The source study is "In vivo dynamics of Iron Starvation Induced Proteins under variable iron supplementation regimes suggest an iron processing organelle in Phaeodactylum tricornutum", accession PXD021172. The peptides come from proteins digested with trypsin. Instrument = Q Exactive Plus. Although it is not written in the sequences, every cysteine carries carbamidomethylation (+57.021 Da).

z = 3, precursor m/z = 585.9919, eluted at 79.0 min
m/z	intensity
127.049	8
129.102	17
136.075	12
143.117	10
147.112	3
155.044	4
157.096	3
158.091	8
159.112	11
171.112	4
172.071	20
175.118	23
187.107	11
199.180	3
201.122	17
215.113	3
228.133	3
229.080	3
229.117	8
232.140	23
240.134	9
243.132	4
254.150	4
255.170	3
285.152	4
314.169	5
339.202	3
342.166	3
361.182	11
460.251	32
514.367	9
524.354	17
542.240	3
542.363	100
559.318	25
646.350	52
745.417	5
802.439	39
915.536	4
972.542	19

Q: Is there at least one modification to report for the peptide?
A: None.

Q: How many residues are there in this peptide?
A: 18 residues.

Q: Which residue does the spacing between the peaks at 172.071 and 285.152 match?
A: The step is 113.081; leucine or isoleucine (L/I) has residue mass 113.084 and matches it.

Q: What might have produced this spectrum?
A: GNLEASLVGLGVSVVEGR
Reliability: 99%

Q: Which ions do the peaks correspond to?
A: internal VG-CO at 129.102; internal GL-CO at 143.117; b2-NH3 at 155.044; internal VG at 157.096; y1-NH3 at 158.091; internal VS-CO at 159.112; internal GL at 171.112; b2 at 172.071; y1 at 175.118; internal VS at 187.107; internal SL at 201.122; y2-NH3 at 215.113; internal NL at 228.133; internal VE at 229.117; y2 at 232.140; internal LE at 243.132; b3 at 285.152; internal LEA at 314.169; y3 at 361.182; y4 at 460.251; y5 at 559.318; y6 at 646.350; y7 at 745.417; y8 at 802.439; y10 at 972.542

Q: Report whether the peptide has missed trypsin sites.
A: No.

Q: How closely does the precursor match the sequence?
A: Error in ppm: +0.7 (calculated m/z 585.9915).

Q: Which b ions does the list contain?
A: b2 and b3.